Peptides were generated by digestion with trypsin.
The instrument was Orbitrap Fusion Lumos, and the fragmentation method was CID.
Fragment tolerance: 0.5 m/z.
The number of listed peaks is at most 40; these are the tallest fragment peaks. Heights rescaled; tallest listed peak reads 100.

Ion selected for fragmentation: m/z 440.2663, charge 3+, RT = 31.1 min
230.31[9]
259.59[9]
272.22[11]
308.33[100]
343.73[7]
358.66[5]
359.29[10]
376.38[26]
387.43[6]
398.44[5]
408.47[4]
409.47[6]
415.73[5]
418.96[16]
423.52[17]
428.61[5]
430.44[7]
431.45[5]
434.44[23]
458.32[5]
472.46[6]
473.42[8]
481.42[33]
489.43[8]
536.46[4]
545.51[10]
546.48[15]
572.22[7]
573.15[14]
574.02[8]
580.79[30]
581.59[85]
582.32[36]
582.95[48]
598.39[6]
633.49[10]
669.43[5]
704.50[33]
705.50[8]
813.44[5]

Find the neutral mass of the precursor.
1317.777 Da, found by subtracting 1.00728 from the m/z and multiplying the difference by 3.

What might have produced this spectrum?
[+229.1629]-GRGDASGLK[+229.1629]
Reliability: secure, 99%
Close rivals: none

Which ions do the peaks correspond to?
376.38 [y1] | 489.43 [y2] | 546.48 [y3] | 633.49 [y4] | 704.50 [y5] | 308.33 [b4++] | 387.43 [b6++] | 415.73 [b7++] | 359.29 [y1-NH3] | 598.39 [b4-NH3] | 669.43 [b5-NH3] | 813.44 [b7-NH3] | 434.44 [prec-H2O+++] | 705.50 [y5 iso1]

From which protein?
Mitochondrial import receptor subunit TOM70 (TOMM70, O94826), residues 70 to 78.

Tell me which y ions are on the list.
y1, y2, y3, y4 and y5.